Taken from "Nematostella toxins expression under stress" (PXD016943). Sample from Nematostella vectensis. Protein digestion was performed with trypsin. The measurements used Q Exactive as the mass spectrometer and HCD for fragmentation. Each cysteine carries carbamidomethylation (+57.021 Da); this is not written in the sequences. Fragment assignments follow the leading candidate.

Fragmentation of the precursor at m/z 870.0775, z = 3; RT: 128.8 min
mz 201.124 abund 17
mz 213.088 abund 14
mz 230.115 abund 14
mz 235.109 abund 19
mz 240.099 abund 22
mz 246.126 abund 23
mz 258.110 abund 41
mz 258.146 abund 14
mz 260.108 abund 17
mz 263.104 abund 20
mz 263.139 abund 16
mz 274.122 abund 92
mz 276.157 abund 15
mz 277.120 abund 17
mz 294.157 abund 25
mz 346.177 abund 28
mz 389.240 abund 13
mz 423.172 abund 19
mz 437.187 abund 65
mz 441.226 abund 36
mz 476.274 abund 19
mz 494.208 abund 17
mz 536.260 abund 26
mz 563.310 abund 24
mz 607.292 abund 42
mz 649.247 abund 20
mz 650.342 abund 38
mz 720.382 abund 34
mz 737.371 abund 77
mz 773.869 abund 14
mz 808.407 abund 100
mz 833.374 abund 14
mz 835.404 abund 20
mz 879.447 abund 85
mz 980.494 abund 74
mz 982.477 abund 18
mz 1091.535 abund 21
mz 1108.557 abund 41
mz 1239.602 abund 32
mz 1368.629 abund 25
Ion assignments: [(808.41, "y8"), (274.12, "b2"), (879.45, "y9"), (737.37, "y7"), (980.49, "y10"), (437.19, "b3"), (607.29, "b5"), (1108.56, "y11"), (258.11, "internal EQ"), (650.34, "y6"), (720.38, "b6"), (1239.60, "y12"), (536.26, "b4"), (1368.63, "b11"), (563.31, "y5"), (246.13, "a2"), (240.10, "internal EQ-H2O"), (1091.54, "y11-NH3"), (835.40, "b7"), (263.10, "internal DF"), (476.27, "y4"), (235.11, "internal DF-CO"), (423.17, "internal CYV"), (982.48, "b8"), (260.11, "internal MQ"), (201.12, "internal SL"), (494.21, "internal CYVA"), (277.12, "internal FE"), (263.14, "internal YV"), (276.16, "y2"), (230.12, "internal QT"), (258.15, "y2-H2O"), (389.24, "y3")]
Likeliest peptide: LCYVALDFEQEMQTAASSSSLEK isolated at M+1
Posterior probability: 0.90
Formula: C111H175N27O41S2
Calculated mass: 2606.1880 Da
Backbone bonds with an ion: 18 of 22
Order not shown by the fragments: L1-C2, E9-E11, E22-K23